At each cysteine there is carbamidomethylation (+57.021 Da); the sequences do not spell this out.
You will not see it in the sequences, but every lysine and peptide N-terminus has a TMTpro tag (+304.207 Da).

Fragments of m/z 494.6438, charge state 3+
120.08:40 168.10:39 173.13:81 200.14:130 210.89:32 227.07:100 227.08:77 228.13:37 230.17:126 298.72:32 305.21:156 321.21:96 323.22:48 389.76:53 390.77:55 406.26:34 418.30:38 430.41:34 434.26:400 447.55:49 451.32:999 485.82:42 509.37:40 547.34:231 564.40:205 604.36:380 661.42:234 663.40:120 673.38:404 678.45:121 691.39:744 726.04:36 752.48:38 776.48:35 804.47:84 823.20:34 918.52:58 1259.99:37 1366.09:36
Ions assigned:
451.32,y1
691.39,b4
673.38,b4-H2O
434.26,b1
604.36,b3
661.42,y3-NH3
547.34,b2
564.40,y2
305.21,tag ion
200.14,internal IN-CO
678.45,y3
663.40,a4
804.47,b5
918.52,b6
228.13,internal IN
776.48,a5
406.26,a1
Peptide call: EIGSINLK
Reliability: confident, 99%
Modifications: only the fixed ones | Chemical formula: C54[13C]14H118N12[15N]4O19 | Mass error: -1.0 ppm | Bonds covered: 7 of 7 | Taxon: Rattus norvegicus | Precursor neutral mass: 1480.910 Da | Order not shown by the fragments: none

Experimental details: Sample species: Rattus norvegicus. Sample details: material: primary neurons. The digesting enzyme was trypsin. Instrument of acquisition: Orbitrap Exploris 480. The software merged each recognised isotope cluster into one peak at charge 1.